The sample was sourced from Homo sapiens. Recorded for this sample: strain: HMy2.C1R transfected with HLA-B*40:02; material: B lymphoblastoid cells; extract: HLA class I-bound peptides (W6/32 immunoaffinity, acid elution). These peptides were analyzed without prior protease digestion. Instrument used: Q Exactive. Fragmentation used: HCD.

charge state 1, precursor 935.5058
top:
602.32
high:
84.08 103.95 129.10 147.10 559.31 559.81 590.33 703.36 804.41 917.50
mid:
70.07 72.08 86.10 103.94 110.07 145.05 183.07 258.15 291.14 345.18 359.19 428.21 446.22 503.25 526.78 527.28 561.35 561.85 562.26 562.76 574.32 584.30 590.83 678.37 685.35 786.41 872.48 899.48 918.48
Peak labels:
ion	m/z
y7+	678.37
b2+	258.15
b3+	345.18
b4+	446.22
b5+	503.25
b6+	602.32
b7+	703.36
b8+	804.41
b4-H2O+	428.21
b6-H2O+	584.30
b7-H2O+	685.35
b8-H2O+	786.41
a6+	574.32
precursor-H2O+	917.50
precursor-NH3+	918.48
internal TGVT	359.19
imm(V)	72.08
imm(K-NH3)	84.08
imm(L/I)	86.10
Sequence: KESTGVTTL [99%]
Precursor error: +1.5 ppm
Intensity explained: 52%
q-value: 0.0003
Protein match: Solute carrier family 53 member 1 (XPR1, Q9UBH6)
Organism: Homo sapiens
Order not fixed by the main ion series: K1-E2